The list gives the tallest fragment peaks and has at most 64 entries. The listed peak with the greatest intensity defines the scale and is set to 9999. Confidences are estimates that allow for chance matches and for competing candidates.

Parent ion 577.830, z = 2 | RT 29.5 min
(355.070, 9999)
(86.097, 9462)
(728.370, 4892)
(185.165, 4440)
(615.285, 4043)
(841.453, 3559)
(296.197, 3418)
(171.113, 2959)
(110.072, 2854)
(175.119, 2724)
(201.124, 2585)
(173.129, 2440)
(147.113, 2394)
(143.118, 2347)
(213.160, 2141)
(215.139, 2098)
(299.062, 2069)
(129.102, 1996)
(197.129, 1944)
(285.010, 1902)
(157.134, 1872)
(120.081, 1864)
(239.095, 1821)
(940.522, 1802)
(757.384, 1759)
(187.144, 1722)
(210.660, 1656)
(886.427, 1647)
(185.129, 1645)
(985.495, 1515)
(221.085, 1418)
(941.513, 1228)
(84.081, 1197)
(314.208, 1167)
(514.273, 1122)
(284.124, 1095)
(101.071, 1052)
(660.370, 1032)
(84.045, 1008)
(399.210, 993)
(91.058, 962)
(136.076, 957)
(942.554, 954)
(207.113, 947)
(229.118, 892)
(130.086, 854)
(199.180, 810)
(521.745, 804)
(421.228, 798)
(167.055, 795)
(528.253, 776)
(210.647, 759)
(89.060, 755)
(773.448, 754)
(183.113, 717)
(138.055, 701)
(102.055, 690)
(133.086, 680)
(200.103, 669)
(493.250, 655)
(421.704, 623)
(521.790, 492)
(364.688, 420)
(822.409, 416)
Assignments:
175.119: y1+
399.210: y3+
528.253: y4+
615.285: y5+
728.370: y6+
364.688: y6++
841.453: y7+
421.228: y7++
940.522: y8+
215.139: b2+
314.208: b3+
197.129: b2-H2O+
296.197: b3-H2O+
187.144: a2+
84.045: immonium E-H2O
86.097: immonium L/I
102.055: immonium E
110.072: immonium H
First choice: LTVLLSEHSR
Conf.: 99%
Mods: none
Theoretical neutral mass: 1153.6455 Da
Explained intensity: 38%
Observed mass: 1153.645 Da
Order taken from the database: L1-T2, H8-S9

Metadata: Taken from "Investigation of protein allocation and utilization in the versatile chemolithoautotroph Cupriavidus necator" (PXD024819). Biological source: Cupriavidus necator H16. Digested with trypsin. Fragmentation was carried out by HCD, with Q Exactive HF as the instrument.